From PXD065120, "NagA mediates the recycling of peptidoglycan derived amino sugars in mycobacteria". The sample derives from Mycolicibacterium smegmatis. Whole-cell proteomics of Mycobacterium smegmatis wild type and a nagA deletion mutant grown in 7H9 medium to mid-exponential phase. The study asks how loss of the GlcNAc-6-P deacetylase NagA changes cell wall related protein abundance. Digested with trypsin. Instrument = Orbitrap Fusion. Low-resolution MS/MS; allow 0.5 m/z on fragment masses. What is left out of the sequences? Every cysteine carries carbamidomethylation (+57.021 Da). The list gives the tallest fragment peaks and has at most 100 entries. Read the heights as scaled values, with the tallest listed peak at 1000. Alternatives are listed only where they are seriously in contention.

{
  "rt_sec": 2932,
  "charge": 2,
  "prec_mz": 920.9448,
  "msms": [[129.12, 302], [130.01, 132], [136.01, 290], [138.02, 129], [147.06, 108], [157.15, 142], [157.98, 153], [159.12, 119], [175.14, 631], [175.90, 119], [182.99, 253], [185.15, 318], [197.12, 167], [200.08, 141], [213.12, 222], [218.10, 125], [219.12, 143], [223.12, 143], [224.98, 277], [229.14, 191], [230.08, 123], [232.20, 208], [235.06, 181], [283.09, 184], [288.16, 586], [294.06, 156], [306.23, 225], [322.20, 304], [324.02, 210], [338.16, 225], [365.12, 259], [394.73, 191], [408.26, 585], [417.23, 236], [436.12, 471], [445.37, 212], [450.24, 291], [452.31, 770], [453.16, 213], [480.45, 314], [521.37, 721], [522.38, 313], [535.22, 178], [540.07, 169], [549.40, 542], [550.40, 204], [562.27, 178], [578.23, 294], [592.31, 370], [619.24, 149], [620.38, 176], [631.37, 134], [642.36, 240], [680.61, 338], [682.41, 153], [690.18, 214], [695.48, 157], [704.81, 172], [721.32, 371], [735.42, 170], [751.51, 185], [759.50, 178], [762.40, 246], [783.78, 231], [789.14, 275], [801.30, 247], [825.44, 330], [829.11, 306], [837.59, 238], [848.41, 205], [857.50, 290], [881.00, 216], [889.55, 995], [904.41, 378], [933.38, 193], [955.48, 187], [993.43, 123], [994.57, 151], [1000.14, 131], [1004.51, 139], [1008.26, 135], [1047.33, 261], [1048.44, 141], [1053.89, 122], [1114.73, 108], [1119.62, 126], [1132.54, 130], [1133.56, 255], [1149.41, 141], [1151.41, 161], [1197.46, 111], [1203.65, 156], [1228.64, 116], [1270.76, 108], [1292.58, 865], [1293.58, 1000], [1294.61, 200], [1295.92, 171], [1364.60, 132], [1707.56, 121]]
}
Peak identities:
a2 or y1-H2O 157.15
y1 175.14
b2 185.15
y2 232.20
a5 408.26
b5 436.12
b10^2 445.37
y4 450.24
a6 521.37
b6 549.40
b6 13C 550.40
y5-NH3 562.27
a9 762.40
y16^2 829.11
b10 889.55
b11 1004.51
b12 1133.56
y12 1292.58
Call: LAGGHLPSGVDEEEFAGR
Confidence: 99%
Calculated mass: 1839.8751 Da; Protein match: Phosphoglycerate mutase (MSMEI_6172, I7GFN5); Position in protein: 103-120; Organism: Mycolicibacterium smegmatis; Precursor neutral mass: 1839.875 Da; Order taken from the database: L1-A2, G3-H5, P7-V10, F15-A16